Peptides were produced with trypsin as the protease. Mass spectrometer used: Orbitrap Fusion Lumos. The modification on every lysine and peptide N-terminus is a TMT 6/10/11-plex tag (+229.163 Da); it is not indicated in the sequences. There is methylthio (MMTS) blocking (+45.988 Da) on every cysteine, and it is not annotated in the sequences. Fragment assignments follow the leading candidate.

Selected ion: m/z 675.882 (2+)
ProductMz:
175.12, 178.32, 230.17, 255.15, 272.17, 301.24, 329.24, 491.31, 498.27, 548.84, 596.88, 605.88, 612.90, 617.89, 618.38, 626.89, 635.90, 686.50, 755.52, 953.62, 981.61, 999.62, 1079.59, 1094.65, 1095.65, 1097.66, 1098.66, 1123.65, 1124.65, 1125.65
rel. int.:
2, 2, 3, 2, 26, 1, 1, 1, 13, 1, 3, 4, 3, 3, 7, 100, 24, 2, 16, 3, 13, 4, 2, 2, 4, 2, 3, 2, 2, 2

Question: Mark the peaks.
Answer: 626.89 -> precursor-H3PO4++, 272.17 -> y2+, 755.52 -> b3-H3PO4+, 498.27 -> y4+, 981.61 -> b5-H3PO4+, 230.17 -> whole tag, 1079.59 -> b5+, 175.12 -> y1+, 686.50 -> b2+, 255.15 -> y2-NH3+, 329.24 -> b1+, 491.31 -> b5-H3PO4++, 301.24 -> a1+

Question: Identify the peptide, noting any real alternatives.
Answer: {"VKS(ph)PEPR": "99%"}

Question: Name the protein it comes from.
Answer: Titin (Ttn, A2ASS6), residues 34455 to 34461.